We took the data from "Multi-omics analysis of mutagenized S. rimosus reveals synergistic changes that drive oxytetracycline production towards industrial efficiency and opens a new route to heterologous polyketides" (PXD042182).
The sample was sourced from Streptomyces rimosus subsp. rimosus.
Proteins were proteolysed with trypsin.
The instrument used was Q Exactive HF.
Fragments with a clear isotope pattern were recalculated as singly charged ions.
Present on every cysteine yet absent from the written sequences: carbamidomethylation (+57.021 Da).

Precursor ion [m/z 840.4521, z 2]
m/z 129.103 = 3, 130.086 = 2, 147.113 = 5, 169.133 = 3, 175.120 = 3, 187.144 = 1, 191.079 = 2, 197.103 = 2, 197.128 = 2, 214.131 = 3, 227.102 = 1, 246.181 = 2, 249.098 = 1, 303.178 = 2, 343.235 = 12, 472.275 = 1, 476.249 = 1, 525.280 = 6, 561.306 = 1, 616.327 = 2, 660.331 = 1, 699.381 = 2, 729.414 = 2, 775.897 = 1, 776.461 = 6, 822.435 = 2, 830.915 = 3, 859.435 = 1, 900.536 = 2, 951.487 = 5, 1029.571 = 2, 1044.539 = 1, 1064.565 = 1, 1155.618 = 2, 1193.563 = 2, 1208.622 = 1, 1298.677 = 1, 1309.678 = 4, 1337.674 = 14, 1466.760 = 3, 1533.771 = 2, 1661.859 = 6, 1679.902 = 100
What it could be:
1) GRPVDSPLELGSEPVK (99%)
Formula: C73H122N20O25
Calculated monoisotopic mass: 1678.8890 Da
Precursor error: +0.4 ppm
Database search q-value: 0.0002
Organism: Streptomyces rimosus
Observed mass: 1678.890 Da
Residues whose order the peaks leave open: G1-R2, P3-D5, S6-L8
Marked peaks: 1679.902 (precursor), 1337.674 (b13), 343.235 (y3), 525.280 (b5), 951.487 (b9), 147.113 (y1), 1309.678 (a13), 129.103 (y1-H2O), 1466.760 (y14), 214.131 (b2), 1155.618 (y11), 197.103 (b2-NH3), 616.327 (y6), 1533.771 (b15), 822.435 (b8), 130.086 (y1-NH3), 729.414 (y7), 246.181 (y2), 476.249 (b9++), 660.331 (b13-H2O++), 472.275 (y4), 561.306 (b11++), 1064.565 (b10), 1208.622 (b12)